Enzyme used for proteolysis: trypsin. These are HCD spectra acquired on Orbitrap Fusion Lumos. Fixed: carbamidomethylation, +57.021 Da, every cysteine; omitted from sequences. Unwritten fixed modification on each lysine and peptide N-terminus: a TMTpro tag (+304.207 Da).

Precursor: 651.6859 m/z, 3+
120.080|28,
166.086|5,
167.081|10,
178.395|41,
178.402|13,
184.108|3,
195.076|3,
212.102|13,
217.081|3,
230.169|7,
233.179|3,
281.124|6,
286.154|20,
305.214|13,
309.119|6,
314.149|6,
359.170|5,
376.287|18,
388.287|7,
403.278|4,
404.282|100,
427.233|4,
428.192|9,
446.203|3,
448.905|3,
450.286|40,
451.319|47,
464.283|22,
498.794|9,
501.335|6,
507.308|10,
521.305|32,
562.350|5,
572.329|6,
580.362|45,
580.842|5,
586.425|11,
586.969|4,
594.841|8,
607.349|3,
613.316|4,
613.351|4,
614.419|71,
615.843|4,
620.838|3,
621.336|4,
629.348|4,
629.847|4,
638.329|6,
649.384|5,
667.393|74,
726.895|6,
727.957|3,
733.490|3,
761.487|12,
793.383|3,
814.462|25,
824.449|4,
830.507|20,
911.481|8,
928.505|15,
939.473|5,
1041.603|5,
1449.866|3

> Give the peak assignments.
451.32 is y1; 580.36 is y2; 667.39 is y3; 814.46 is y4; 404.28 is b1; 501.34 is b2; 614.42 is b3; 761.49 is b4; 562.35 is y2-H2O; 649.38 is y3-H2O; 911.48 is y5-NH3; 830.51 is b5-H3PO4; 1041.60 is b7-H3PO4; 376.29 is a1; 586.43 is a3; 733.49 is a4; 184.11 is internal-PN-CO; 212.10 is internal-PN; 217.08 is internal-SE; 359.17 is internal-PNF; 446.20 is internal-PNFS; 120.08 is immonium F; 305.21 is tag ion

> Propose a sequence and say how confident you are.
VPLFS[Phospho]PNFSEK
Conf.: 99%